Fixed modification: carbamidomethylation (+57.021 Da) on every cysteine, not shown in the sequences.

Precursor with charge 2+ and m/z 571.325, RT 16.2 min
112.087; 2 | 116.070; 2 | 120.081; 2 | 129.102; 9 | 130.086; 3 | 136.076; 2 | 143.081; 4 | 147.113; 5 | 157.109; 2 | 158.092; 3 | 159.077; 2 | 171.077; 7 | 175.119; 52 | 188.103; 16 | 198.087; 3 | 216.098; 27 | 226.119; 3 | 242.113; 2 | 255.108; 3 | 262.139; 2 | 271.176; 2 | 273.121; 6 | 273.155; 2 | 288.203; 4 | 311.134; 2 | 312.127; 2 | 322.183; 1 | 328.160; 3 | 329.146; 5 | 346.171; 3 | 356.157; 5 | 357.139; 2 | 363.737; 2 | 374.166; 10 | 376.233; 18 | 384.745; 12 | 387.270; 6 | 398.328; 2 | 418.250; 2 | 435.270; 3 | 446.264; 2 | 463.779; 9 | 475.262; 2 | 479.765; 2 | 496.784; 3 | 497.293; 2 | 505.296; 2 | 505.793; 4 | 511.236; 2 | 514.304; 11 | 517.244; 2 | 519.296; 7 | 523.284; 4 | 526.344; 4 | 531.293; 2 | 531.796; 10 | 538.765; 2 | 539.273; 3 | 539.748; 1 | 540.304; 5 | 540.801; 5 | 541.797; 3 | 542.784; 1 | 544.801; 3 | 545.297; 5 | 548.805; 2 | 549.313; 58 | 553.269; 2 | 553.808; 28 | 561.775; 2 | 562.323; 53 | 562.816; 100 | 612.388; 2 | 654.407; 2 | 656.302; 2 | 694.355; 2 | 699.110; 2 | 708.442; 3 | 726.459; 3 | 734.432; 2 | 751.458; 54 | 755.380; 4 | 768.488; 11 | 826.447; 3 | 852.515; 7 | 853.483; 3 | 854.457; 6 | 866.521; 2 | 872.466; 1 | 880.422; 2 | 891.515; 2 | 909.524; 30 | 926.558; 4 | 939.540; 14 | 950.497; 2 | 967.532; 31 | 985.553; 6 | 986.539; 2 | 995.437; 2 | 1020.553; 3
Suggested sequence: NTGTPQRVLR, 0.99
Mods: none | Chemical formula: C47H84N18O15 | Calculated monoisotopic mass: 1140.6364 Da | Cleavages seen: 7 of 9 | Residues whose order the peaks leave open: P5-R7
Peak assignments: 112.087 [immonium R-NH3], 157.109 [y1-H2O], 158.092 [y1-NH3], 159.077 [int(TG)], 175.119 [y1], 188.103 [a2], 198.087 [b2-H2O], 216.098 [b2], 226.119 [int(PQ)], 255.108 [b3-H2O], 271.176 [y2-NH3], 273.121 [b3], 288.203 [y2], 346.171 [a4], 356.157 [b4-H2O], 357.139 [b4-NH3], 374.166 [b4], 376.233 [y6-NH3++], 384.745 [y6++], 387.270 [y3], 435.270 [y7++], 463.779 [y8++], 475.262 [b9-H2O++], 505.296 [y9-H2O++], 505.793 [y9-NH3++], 514.304 [y9++], 526.344 [y4-NH3], 562.323 [precursor-H2O++], 562.816 [precursor-NH3++], 654.407 [y5-NH3], 751.458 [y6-NH3], 755.380 [b7], 768.488 [y6], 854.457 [b8], 909.524 [y8-NH3], 926.558 [y8], 939.540 [a9], 950.497 [b9-NH3], 967.532 [b9]

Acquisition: Recorded for this sample: run type: standard. Ions fragmented via HCD. Origin: chemical peptide synthesis.